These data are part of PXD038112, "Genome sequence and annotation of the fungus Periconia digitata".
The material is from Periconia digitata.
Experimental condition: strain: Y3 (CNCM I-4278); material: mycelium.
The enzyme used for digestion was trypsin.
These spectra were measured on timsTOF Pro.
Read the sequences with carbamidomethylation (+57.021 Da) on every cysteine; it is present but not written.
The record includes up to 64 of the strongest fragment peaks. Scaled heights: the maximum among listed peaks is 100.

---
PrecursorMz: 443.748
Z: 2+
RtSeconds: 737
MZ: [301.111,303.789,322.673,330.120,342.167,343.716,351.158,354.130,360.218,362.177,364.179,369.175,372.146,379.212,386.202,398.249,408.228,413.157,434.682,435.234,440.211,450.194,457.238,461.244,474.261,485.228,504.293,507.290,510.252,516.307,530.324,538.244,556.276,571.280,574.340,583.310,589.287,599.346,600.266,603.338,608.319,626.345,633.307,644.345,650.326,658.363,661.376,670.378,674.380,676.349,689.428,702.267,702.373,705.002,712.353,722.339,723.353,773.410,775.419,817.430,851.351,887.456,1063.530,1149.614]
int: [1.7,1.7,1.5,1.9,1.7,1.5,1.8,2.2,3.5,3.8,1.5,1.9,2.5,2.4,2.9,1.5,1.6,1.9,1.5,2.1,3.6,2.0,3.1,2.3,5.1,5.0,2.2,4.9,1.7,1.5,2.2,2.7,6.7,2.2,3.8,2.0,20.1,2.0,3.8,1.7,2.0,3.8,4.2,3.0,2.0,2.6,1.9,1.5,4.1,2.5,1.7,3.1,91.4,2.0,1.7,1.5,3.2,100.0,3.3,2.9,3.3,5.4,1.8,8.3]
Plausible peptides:
1. IALDNAAAK (confidence 0.99)
Protein's organism: Periconia digitata
Order not fixed by the main ion series: A6-K9
Fragment annotation: 301.111: internal DNA; 360.218: y4; 372.146: internal DNAA; 435.234: parent-NH3²⁺; 457.238: y5-NH3; 474.261: y5; 510.252: b5-NH3; 571.280: y6-H2O; 589.287: y6; 702.373: y7; 723.353: b8-NH3; 773.410: y8